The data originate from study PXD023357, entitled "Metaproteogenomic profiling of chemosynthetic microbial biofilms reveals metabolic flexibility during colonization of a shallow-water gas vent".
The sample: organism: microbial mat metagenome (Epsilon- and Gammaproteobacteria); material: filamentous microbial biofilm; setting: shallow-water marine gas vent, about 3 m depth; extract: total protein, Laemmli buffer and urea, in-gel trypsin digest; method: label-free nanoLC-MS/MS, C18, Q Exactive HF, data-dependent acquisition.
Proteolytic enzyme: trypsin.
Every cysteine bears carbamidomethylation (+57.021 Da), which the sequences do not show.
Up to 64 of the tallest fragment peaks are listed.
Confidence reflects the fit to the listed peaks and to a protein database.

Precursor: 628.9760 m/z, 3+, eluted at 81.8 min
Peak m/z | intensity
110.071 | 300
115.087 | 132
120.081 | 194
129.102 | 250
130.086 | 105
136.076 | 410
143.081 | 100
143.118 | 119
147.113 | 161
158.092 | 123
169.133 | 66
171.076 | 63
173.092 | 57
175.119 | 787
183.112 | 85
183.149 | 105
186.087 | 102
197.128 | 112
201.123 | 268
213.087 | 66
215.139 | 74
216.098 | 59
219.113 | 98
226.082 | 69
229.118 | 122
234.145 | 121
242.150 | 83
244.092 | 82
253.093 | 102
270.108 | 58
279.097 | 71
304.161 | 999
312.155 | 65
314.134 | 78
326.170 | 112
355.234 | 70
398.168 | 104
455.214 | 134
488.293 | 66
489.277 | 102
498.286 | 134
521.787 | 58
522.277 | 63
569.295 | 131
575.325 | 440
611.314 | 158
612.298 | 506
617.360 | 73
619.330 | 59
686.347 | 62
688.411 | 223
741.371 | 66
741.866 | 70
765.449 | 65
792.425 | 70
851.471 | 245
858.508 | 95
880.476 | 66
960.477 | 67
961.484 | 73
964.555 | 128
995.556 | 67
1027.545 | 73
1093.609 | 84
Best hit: AANEQDYELYISANKR
Assignment confidence: confident
Alternative assignments: none
Chemical formula: C81H125N23O29 | Explained intensity: 31% | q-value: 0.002 | Residues the ladder does not order: N3-Q5, D6-Y7, A13-K15
Peak annotations: 115.087 a2 | 136.076 Imm-Y | 143.081 b2 | 158.092 y1-NH3 | 175.119 y1 | 488.293 y4 | 575.325 y5 | 686.347 y11++ | 688.411 y6 | 741.371 y12-H2O++ | 741.866 y12-NH3++ | 851.471 y7 | 964.555 y8 | 1093.609 y9